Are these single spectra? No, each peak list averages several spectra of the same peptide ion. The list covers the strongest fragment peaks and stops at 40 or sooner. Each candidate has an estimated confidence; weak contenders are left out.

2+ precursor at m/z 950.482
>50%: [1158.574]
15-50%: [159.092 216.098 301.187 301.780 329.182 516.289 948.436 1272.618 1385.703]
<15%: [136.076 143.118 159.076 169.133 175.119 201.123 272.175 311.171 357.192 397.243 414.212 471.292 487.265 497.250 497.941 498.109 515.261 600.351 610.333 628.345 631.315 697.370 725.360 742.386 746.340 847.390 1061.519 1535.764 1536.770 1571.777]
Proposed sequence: SAGIWLNPLTTDDGNGLR (99%)
PTMs: none; Molecular formula: C82H130N24O28; Theoretical neutral mass: 1898.9486 Da; Explained intensity: 80%
Annotated peaks: 175.119 = y1, 516.289 = y5, 631.315 = y6, 746.340 = y7, 847.390 = y8, 948.436 = y9, 1061.519 = y10, 1158.574 = y11, 1272.618 = y12, 1385.703 = y13, 1571.777 = y14, 159.076 = b2, 216.098 = b3, 329.182 = b4, 515.261 = b5, 628.345 = b6, 742.386 = b7, 311.171 = b4-H2O, 497.250 = b5-H2O, 610.333 = b6-H2O, 725.360 = b7-NH3, 301.187 = a4, 487.265 = a5, 600.351 = a6, 357.192 = int. GIW, 414.212 = int. WLN, 159.092 = imm. W

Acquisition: Source species: Escherichia coli. Fragmentation | HCD.